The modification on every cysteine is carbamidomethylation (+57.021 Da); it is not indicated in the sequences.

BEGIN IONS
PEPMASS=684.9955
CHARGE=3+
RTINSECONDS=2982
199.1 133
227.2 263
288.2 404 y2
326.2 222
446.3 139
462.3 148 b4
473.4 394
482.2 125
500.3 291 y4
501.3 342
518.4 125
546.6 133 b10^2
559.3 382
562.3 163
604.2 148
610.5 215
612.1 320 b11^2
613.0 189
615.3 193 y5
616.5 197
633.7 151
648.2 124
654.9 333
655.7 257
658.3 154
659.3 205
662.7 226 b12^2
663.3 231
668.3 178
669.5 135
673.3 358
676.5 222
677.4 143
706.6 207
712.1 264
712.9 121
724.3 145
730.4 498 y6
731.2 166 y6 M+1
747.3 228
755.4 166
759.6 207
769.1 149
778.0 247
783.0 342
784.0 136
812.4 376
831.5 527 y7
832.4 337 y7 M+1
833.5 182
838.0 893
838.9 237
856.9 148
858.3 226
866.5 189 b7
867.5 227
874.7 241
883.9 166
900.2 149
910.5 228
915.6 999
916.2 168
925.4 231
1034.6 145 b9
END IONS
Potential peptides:
1. FSNLKFEPAGMTDDPDIR (0.99)
Mods: none; Chemical formula: C90H137N23O30S; Precursor error: +1.2 ppm; Intensity explained: 23%; Backbone bonds with an ion: 9 of 17; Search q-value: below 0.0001; Protein match: Vitamin B12-dependent ribonucleotide reductase (H641_01046, U1FF72); Residues: 795-812

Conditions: In terms of species, the sample is from Cutibacterium granulosum DSM 20700. Cleavage enzyme: trypsin. The peptide ions were fragmented by CID; the mass spectrometer was Orbitrap Fusion Lumos. Fragment m/z values are accurate only to about 0.5.